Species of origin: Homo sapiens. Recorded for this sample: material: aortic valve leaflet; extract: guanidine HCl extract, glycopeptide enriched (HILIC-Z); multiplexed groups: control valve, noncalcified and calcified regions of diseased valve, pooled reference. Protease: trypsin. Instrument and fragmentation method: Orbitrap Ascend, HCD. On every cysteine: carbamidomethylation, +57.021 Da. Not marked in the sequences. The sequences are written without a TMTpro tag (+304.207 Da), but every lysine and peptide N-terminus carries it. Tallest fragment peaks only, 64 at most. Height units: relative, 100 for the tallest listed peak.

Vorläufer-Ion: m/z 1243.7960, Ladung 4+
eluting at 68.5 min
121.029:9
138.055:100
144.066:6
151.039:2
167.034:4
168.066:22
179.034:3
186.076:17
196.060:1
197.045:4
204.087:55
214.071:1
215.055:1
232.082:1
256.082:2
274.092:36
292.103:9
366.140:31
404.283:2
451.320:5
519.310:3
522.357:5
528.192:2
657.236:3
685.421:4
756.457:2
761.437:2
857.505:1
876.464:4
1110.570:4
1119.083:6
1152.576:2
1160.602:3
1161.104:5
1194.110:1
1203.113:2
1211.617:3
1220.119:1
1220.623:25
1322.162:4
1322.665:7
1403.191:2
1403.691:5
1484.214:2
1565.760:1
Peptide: VDLEDFENNTAYAK carrying about 2733 Da of N-glycan of unsettled composition, taking the precursor as the M+2 isotope peak
How sure: 0.90
Other contenders: none found
Measured neutral mass: 4971.155 Da
Marked peaks: 138.055 HexNAc fragment oxonium | 204.087 HexNAc oxonium | 274.092 NeuAc-H2O oxonium | 366.140 HexHexNAc oxonium | 1220.623 Y1^2+ | 168.066 HexNAc-2H2O oxonium | 186.076 HexNAc-H2O oxonium | 292.103 NeuAc oxonium | 1322.665 Y2^2+ iso1 | 144.066 HexNAc fragment oxonium | 1119.083 Y0^2+ | 1403.691 Y3^2+ iso1 | 451.320 y1 | 522.357 y2 | 685.421 y3 | 1322.162 Y2^2+ | 876.464 b5 | 519.310 b2 | 657.236 HexHexNAcNeuAc oxonium | 1403.191 Y3^2+ | 528.192 Hex2HexNAc oxonium | 1484.214 Y4^2+ | 756.457 y4 | 1152.576 b7 | 761.437 b4 | 404.283 b1 | 857.505 y5